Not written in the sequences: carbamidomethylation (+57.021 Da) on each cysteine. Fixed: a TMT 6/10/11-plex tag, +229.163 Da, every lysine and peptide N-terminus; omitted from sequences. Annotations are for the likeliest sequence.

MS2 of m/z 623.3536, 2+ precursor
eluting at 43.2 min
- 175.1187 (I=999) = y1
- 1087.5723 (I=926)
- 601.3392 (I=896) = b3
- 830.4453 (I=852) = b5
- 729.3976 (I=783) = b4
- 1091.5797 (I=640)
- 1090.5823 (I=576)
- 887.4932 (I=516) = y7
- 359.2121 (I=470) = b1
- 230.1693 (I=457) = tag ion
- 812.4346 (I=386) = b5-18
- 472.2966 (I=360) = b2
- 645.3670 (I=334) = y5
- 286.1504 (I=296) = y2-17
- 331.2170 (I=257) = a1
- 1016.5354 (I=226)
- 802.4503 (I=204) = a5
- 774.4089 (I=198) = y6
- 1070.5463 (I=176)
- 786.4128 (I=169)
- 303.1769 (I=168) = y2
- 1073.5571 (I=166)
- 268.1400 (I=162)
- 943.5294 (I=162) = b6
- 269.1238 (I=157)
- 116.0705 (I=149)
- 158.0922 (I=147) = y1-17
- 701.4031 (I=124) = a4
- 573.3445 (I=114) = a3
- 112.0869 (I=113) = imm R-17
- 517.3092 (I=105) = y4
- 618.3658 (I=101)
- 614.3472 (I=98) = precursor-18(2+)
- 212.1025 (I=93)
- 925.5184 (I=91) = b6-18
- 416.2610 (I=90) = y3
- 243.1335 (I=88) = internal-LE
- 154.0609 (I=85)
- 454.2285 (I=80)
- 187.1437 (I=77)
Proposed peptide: ELEQTIQR [confident]
Mods: only the fixed ones; Chemical formula: C50[13C]4H93N14[15N]O18; Calculated mass: 1244.6928 Da; Error: -0.1 ppm; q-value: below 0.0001

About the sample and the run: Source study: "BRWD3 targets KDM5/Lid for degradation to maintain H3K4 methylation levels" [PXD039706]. Sample source (organism): Drosophila melanogaster. Sample conditions: material: embryos; time: 18-24 h after egg laying; extract: anti-HA immunoprecipitation; mixed conditions: BRWD3-HA IP and Oregon-R control IP, 3 replicates each. Digestion: trypsin. Peptides were fragmented with HCD and the spectra were recorded on Orbitrap Fusion.